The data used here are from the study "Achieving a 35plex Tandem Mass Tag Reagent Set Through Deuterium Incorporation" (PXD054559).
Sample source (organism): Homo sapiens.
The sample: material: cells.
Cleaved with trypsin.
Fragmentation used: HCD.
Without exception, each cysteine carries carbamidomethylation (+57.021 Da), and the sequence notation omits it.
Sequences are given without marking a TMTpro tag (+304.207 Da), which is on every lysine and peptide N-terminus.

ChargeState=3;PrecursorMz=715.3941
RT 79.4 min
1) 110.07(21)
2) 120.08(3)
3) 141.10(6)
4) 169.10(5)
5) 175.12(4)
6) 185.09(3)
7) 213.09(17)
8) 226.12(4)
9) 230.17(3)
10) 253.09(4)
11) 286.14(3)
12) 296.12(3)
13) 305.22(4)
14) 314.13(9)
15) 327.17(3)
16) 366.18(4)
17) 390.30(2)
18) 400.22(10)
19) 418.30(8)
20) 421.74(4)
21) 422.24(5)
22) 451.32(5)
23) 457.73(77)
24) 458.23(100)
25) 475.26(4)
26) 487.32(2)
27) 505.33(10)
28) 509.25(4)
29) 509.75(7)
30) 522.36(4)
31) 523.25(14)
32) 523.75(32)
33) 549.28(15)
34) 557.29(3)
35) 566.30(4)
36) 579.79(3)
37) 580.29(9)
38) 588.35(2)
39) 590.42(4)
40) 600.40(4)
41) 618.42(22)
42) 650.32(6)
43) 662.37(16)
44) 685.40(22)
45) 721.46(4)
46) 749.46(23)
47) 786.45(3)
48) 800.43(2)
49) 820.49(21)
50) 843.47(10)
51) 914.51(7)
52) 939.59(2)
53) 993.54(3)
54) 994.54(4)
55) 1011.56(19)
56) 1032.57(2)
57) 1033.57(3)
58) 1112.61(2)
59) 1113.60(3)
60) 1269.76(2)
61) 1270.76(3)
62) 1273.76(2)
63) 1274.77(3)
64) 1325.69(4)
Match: LSLMAPDTPAGTPLSGVGR (almost certain)
Precursor error: -1.3 ppm
Protein match: Bromodomain and PHD finger-containing protein 3 (BRPF3, Q9ULD4)
Residues: 907-925
Taxon: Homo sapiens
Observed mass: 2143.160 Da
Order not shown by the fragments: P6-D7, S15-G18
Labelled peaks:
1) 110.07(21) (unassigned)
2) 120.08(3) (unassigned)
3) 141.10(6) (internal-AP-CO)
4) 169.10(5) (internal-AP)
5) 175.12(4) (y1+)
6) 185.09(3) (internal-PD-CO)
7) 213.09(17) (internal-PD)
8) 226.12(4) (internal-PAG)
9) 230.17(3) (unassigned)
10) 253.09(4) (unassigned)
11) 286.14(3) (unassigned)
12) 296.12(3) (internal-PDT-H2O)
13) 305.22(4) (tag ion)
14) 314.13(9) (internal-PDT)
15) 327.17(3) (internal-TPAG)
16) 366.18(4) (unassigned)
17) 390.30(2) (a1+)
18) 400.22(10) (unassigned)
19) 418.30(8) (b1+)
20) 421.74(4) (unassigned)
21) 422.24(5) (y9++)
22) 451.32(5) (unassigned)
23) 457.73(77) (unassigned)
24) 458.23(100) (y5-NH3+)
25) 475.26(4) (y5+)
26) 487.32(2) (b2-H2O+)
27) 505.33(10) (b2+)
28) 509.25(4) (unassigned)
29) 509.75(7) (unassigned)
30) 522.36(4) (unassigned)
31) 523.25(14) (unassigned)
32) 523.75(32) (unassigned)
33) 549.28(15) (unassigned)
34) 557.29(3) (unassigned)
35) 566.30(4) (unassigned)
36) 579.79(3) (unassigned)
37) 580.29(9) (unassigned)
38) 588.35(2) (y6+)
39) 590.42(4) (a3+)
40) 600.40(4) (b3-H2O+)
41) 618.42(22) (b3+)
42) 650.32(6) (unassigned)
43) 662.37(16) (unassigned)
44) 685.40(22) (y7+)
45) 721.46(4) (a4+)
46) 749.46(23) (b4+)
47) 786.45(3) (y8+)
48) 800.43(2) (unassigned)
49) 820.49(21) (b5+)
50) 843.47(10) (y9+)
51) 914.51(7) (y10+)
52) 939.59(2) (unassigned)
53) 993.54(3) (y11-H2O+)
54) 994.54(4) (y11-H2O+ 13C)
55) 1011.56(19) (y11+)
56) 1032.57(2) (b7+)
57) 1033.57(3) (b7+ 13C)
58) 1112.61(2) (y12+)
59) 1113.60(3) (y12+ 13C)
60) 1269.76(2) (unassigned)
61) 1270.76(3) (unassigned)
62) 1273.76(2) (unassigned)
63) 1274.77(3) (unassigned)
64) 1325.69(4) (unassigned)